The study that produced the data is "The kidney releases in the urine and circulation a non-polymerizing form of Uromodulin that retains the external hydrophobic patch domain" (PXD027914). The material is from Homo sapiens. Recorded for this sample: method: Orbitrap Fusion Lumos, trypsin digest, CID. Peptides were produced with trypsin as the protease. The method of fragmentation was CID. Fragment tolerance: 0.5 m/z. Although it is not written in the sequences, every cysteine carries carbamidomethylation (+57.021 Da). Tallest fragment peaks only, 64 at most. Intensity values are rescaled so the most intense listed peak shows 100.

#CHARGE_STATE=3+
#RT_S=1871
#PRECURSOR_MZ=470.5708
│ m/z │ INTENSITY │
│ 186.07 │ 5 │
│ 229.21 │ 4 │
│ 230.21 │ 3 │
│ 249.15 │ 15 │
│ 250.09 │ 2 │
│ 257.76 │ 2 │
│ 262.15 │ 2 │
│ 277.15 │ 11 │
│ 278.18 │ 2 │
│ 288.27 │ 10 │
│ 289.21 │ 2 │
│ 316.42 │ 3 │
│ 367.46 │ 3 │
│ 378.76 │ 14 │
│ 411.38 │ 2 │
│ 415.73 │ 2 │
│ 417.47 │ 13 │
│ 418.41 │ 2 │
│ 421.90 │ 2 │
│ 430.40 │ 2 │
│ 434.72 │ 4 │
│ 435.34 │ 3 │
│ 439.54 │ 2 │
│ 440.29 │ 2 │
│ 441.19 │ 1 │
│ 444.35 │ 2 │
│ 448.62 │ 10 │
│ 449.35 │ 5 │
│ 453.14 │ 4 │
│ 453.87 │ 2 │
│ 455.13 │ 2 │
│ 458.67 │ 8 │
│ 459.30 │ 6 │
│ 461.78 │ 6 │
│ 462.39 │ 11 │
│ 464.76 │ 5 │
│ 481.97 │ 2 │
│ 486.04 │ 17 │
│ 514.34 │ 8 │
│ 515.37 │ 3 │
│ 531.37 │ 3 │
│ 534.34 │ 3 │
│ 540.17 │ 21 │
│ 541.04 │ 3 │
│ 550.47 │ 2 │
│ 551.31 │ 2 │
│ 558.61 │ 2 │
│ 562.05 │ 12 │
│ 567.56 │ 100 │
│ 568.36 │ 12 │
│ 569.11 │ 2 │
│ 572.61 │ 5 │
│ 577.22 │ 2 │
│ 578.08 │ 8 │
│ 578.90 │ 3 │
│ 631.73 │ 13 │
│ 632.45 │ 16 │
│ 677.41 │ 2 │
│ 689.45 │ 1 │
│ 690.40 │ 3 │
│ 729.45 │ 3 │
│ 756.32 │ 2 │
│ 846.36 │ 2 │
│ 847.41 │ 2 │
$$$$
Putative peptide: FEYHRYPELR
Probability correct: 99%
Elemental formula: C66H92N18O17 | Theoretical neutral mass: 1408.6888 Da | Precursor mass error: +1.3 ppm | Intensity explained: 55% | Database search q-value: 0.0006 | Source protein: Carboxypeptidase E (CPE, P16870) | Organism: Homo sapiens
Fragment ions: [(288.27, "y2"), (514.34, "y4"), (486.04, "y7^2"), (567.56, "y8^2"), (378.76, "y8^3"), (631.73, "y9^2"), (277.15, "b2"), (440.29, "b3"), (577.22, "b4"), (367.46, "b5^2"), (448.62, "b6^2"), (562.05, "b8^2"), (249.15, "a2"), (417.47, "y6^2 or y3"), (515.37, "y4 isotope")]